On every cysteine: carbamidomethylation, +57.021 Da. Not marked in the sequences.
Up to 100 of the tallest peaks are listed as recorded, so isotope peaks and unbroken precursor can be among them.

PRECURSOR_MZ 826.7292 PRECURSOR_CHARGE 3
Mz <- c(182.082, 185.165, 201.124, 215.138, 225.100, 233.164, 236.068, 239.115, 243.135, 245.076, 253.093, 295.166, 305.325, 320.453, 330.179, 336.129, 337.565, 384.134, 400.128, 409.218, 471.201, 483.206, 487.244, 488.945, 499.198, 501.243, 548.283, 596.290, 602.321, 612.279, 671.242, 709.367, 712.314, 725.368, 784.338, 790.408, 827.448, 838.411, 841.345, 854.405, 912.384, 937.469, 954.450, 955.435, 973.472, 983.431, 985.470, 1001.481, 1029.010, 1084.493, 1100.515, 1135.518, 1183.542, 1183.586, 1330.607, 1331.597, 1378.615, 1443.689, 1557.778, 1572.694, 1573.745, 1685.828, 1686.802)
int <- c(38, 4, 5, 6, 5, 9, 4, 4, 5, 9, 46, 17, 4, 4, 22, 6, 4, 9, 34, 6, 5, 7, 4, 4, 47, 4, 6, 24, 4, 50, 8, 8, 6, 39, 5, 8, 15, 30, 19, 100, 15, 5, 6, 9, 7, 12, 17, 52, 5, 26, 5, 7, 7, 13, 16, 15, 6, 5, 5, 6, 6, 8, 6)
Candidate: DHM[Oxidation]VLLEFVTAAGITHGMDELY - confident, 99%
Mods: oxidation on M3; Chemical formula: C110H168N26O35S2; Monoisotopic mass: 2477.1607 Da; From protein: Green fluorescent protein (GFP, P42212); Measured neutral mass: 2477.166 Da; Specificity: one end was not made by the enzyme; Order not shown by the fragments: D1-H2, T10-A12, G13-I14, T15-E20
Identified fragments: 854.405 [b7] | 1001.481 [b8] | 612.279 [b5] | 499.198 [b4] | 253.093 [b2] | 725.368 [b6] | 182.082 [y1] | 400.128 [b3] | 295.166 [y2] | 1183.586 [b10-H2O] | 245.076 [DE internal] | 790.408 [b7-CH4SO] | 483.206 [y8++] | 1135.518 [y10] | 215.138 [IT internal] | 336.129 [b3-CH4SO] | 548.283 [b5-CH4SO] | 1378.615 [y13] | 409.218 [GITH internal] | 225.100 [a2] | 201.124 [VT internal] | 471.201 [a4] | 243.135 [LE internal] | 501.243 [b8++] | 239.115 [TH internal]

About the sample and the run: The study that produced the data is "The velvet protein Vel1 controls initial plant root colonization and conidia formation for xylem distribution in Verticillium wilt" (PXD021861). Sampled organism(s): Verticillium dahliae JR2. The sample: strain: JR2; material: mycelium; medium: potato dextrose medium; time: 72 h growth; extract: GFP-Trap affinity pull-down. The sample was digested using trypsin. Spectrometer: Q Exactive HF. Processing: isotope clusters collapsed and converted to charge 1; other peaks left as measured.